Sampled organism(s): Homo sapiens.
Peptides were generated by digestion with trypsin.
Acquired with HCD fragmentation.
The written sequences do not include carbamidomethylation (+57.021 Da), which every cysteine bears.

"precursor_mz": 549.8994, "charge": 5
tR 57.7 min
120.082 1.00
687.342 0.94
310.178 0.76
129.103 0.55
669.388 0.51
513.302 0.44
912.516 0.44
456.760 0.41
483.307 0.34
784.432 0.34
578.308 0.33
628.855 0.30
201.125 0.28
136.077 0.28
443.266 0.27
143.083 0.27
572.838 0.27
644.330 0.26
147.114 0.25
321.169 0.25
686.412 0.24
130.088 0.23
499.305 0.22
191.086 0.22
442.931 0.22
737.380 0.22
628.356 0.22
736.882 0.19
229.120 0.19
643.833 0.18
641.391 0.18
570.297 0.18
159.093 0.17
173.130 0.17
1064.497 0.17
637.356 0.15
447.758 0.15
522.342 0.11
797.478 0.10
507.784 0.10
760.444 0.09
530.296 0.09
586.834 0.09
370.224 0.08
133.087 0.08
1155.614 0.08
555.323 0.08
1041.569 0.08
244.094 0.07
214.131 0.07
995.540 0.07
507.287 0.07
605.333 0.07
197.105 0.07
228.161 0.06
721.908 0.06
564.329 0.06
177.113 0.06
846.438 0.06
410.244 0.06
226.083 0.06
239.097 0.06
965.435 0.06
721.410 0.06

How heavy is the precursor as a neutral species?
The neutral mass is 2744.461 Da, from (m/z − 1.00728) × 5.

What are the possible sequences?
GRVGLWKDIFTVSMNEKFDLVYK, very strong, 99%

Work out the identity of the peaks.
120.082: imm. F | 687.342: y11++ | 310.178: y2 | 129.103: y1-H2O | 669.388: b6 | 513.302: b9++ | 912.516: b8 | 456.760: b8++ | 483.307: b5 | 784.432: y6 | 578.308: y9++ | 628.855: b11-NH3++ | 201.125: internal TV | 136.077: imm. Y | 644.330: y10++ 13C | 147.114: y1 | 130.088: y1-NH3 | 737.380: y12++ 13C | 628.356: b11-H2O++ | 736.882: y12++ | 229.120: internal DI | 643.833: y10++ | 641.391: a6 | 159.093: imm. W | 173.130: internal TV-CO | 637.356: y5 | 447.758: b8-H2O++ | 797.478: b7 | 586.834: b10++ | 370.224: b4 | 1155.614: y9 | 1041.569: y8 | 244.094: internal NE | 214.131: b2 | 197.105: b2-NH3 | 721.908: b13-NH3++ | 226.083: internal NE-H2O | 721.410: b13-H2O++

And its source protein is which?
Sulfotransferase 4A1 (SULT4A1, Q9BR01), residues 248 to 270.

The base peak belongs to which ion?
The ion imm. F accounts for m/z 120.082: the immonium ion of phenylalanine.

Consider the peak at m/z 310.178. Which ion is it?
m/z 310.178 is identified as y2, representing the last 2 residues (YK), charge 1+.